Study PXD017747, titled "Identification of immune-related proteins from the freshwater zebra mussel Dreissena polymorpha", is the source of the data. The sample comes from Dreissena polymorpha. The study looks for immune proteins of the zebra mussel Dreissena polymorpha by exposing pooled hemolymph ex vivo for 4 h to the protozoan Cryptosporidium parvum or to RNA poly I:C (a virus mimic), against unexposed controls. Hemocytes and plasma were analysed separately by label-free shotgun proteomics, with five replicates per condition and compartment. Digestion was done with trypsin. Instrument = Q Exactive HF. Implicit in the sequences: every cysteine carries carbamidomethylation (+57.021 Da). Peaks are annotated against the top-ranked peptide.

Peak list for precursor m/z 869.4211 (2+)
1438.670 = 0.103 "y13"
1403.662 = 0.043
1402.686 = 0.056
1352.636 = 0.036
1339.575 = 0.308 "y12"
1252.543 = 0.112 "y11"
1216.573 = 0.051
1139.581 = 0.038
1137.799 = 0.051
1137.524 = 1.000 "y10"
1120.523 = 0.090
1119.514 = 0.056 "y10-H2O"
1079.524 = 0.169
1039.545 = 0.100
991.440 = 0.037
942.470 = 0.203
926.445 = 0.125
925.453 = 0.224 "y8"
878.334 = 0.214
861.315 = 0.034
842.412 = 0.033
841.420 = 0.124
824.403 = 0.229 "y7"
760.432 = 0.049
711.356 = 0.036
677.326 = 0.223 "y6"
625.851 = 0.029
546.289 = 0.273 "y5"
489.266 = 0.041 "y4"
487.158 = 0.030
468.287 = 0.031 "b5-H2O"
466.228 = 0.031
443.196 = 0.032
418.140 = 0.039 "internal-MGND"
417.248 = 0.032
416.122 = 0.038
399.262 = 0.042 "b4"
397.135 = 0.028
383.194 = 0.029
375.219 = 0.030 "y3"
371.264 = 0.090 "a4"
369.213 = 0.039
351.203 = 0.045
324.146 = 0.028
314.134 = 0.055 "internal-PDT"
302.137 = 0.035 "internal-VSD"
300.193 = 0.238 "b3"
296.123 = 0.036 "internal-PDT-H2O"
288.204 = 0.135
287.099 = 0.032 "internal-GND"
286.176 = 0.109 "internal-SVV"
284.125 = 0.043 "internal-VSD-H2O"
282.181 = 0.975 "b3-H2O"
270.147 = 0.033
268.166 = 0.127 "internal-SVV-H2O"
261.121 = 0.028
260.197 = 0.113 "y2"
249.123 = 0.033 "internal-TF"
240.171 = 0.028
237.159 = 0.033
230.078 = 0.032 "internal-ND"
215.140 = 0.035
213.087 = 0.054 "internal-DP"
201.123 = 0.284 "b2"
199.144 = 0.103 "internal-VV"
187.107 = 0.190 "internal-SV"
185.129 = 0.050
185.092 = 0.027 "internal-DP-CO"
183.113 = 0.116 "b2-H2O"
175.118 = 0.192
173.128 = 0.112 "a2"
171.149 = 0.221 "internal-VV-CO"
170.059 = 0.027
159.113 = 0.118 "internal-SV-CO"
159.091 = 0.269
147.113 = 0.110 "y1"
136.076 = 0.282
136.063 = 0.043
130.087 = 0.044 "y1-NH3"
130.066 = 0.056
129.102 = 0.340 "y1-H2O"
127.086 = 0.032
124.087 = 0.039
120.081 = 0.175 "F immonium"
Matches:
#1 LSVVSDPDTFMGNDIK | very strong
PTMs: none | Formula: C75H120N18O27S | Theoretical neutral mass: 1736.8291 Da | Precursor mass error: -0.8 ppm | Explained intensity: 68% | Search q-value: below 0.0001 | Observed mass: 1736.828 Da | Order not shown by the fragments: L1-S2, P7-D8